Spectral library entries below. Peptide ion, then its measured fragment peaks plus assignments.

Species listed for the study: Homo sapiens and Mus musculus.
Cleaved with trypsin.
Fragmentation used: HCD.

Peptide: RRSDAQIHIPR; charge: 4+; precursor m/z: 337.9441
110.071 100 imm(H)
112.087 8 imm(R-NH3)
115.086 12
116.017 16
120.081 25
129.102 52
130.086 23
133.043 35
136.075 38
144.012 12
147.113 29
158.093 6 y1-NH3
161.038 17
175.119 44 y1
183.150 6
199.180 48
207.112 8
212.102 9
227.176 7
229.100 41
234.145 9
246.126 93
246.155 7
247.105 13
251.151 7
252.107 7
255.145 10 y2-NH3
258.141 19
261.660 11 y4(2+)
267.108 10
272.171 59 y2
274.122 30
302.169 11
303.653 11
304.147 20
311.197 10
312.658 94
312.841 26
316.870 25
325.829 10
331.504 13
331.833 9
343.690 12
349.163 12
357.685 51 b6(2+)
369.199 20
385.256 21 y3
387.203 7
400.229 31
413.213 24
414.225 28 b7(2+)
419.538 7
468.762 14
469.258 9
478.206 13
482.757 17 b8(2+)
496.218 10
522.314 10 y4
527.254 23
606.305 10
607.281 25
624.308 96
714.371 7
762.471 7
Conf.: 99%

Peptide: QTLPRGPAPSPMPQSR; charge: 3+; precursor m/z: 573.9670
110.071 41
120.081 23
127.086 13
128.081 54
129.066 40
129.102 100
130.086 44
136.076 39
141.066 28
145.097 91
147.113 64
159.077 28
173.092 78
175.118 48 y1
185.091 13
187.071 25
201.087 21
216.098 16
226.119 18 int(GPA)
242.150 15
244.093 39
244.131 24 y4(2+)
246.182 17
258.111 14
258.143 17
260.198 18
272.172 25
297.156 31
315.166 18
402.229 13 b8-H2O(2+)
487.262 49 y4
488.283 30
492.592 14
553.267 15
564.305 14
564.793 14
565.066 16
567.965 73 parent-H2O(3+)
617.325 21 b12(2+)
631.800 14
669.862 20
673.386 17
688.339 77
689.351 72 y13(2+)
715.352 63 y6
738.371 18
745.383 26
745.905 40 y14(2+)
766.386 36
793.377 13
796.412 15 y15(2+)
802.387 38 y7
803.408 13
804.443 30 b8-NH3
821.466 16 b8
824.394 21
899.434 15 y8
923.463 16
973.483 15
974.490 17
988.513 20 b10-NH3
1017.539 29
1018.556 20
1116.486 29
Conf.: 99%

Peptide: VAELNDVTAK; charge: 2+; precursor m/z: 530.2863
110.071 26
120.081 12
127.087 6
129.102 55 y1-H2O
130.086 19 y1-NH3
136.076 12
143.118 93 a2
145.097 100 int(TA-CO)
147.113 34 y1
155.082 8 int(TA-H2O)
169.097 6
171.113 84 b2
173.092 65 int(TA)
175.119 18
187.072 9
197.128 8
201.086 26 int(AE)
215.139 10
217.082 6
218.150 12 y2
235.147 7
258.144 27 y5-H2O(2+)
272.166 9
276.154 21
284.123 10
300.155 27 b3
319.197 37 y3
343.160 7 int(LND)
347.860 6
418.266 15 y4
450.726 7
501.297 9
521.288 18
533.292 12 y5
543.330 37
561.280 12
587.354 6
593.278 9
625.288 8 b6-NH3
630.314 6 y6-NH3
643.814 14
647.337 50 y6
662.343 10
694.352 6
699.328 11
706.357 7
708.336 9
731.386 6
758.443 8
760.420 68 y7
763.379 27
831.428 7
860.425 9
871.450 18 y8-H2O
872.442 9 y8-NH3
873.481 14
889.461 98 y8
900.446 23
924.442 7
944.497 7
960.498 82 y9
1011.488 9
1013.514 8
1041.577 7
Conf.: 99%

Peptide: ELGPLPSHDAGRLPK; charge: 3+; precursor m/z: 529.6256
110.071 24 imm(H)
115.087 7
120.080 26
127.086 14 int(GP-CO)
129.066 5 int(AG)
129.102 40 y1-H2O
130.065 25
130.086 12 y1-NH3
136.075 14
143.118 5 int(LG-CO)
147.113 20 y1
155.081 25 int(GP)
159.092 8
170.060 7
171.113 6 int(LG)
175.119 11
183.149 12 int(PL-CO)
185.165 4
187.144 11
197.128 20
199.108 5
201.123 10
211.144 7 int(PL)
215.139 47 a2
225.123 14 b2-H2O
226.083 4
228.135 4
240.171 6
243.134 5 b2
244.093 5 int(DAG)
244.165 7 y2
248.161 5
268.166 4 int(LGP)
276.166 4
351.203 6
379.196 4 b4-H2O
429.910 5 y12(3+)
447.251 18 y8(2+)
450.251 5
475.249 5
480.755 4
490.768 9 y9(2+)
511.289 4
520.253 5
521.282 4
539.293 100 y10(2+)
570.372 4 y5
571.305 5
595.835 14 y11(2+)
641.411 9 y6
644.360 9 y12(2+)
654.364 4
659.364 4
663.865 3 y13-H2O(2+)
672.873 33 y13(2+)
711.370 6
756.440 14 y7
815.464 6
838.410 4
842.452 5
843.477 4
895.442 12
980.530 4 y9
1077.577 15 y10
Conf.: 99%

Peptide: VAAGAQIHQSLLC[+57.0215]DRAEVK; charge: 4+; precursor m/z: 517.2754
110.071 34 imm(H)
115.087 29 int(AA-CO)
120.081 29
129.066 26 int(AG)
129.102 79 y1-H2O
130.086 38 y1-NH3
131.081 51
133.060 9
136.076 30
143.082 12 int(AA)
143.118 100 a2
147.113 64 y1
155.082 12
159.076 40
171.113 81 b2
173.129 9
175.119 17
177.102 15
185.165 11
200.103 32 int(AQ)
207.113 10
217.129 9
235.145 11
242.151 10 b3
246.181 34 y2
257.125 19 int(GAQ)
263.140 15
315.707 15
328.162 16 int(AGAQ)
373.219 10
437.720 10
438.743 13 b9(2+)
484.748 10
499.735 12
500.264 10
507.265 9 int(QIHQ)
519.769 12
548.257 20
560.627 12
589.978 15 y15(3+)
608.982 42 y16(3+)
632.661 42 y17(3+)
656.340 18 y18(3+)
658.319 20
659.838 16 y11(2+)
662.325 13
663.309 15
726.379 36
728.374 76 y12(2+)
771.398 13
784.913 25 y13(2+)
790.391 20
825.901 31
839.934 12 y14-H2O(2+)
840.433 20 y14-NH3(2+)
848.940 13 y14(2+)
861.426 13
861.934 18
875.435 12
877.416 21 y7
884.465 13 y15(2+)
912.967 44 y16(2+)
990.504 14 y8
1190.610 14 y10
Conf.: 99%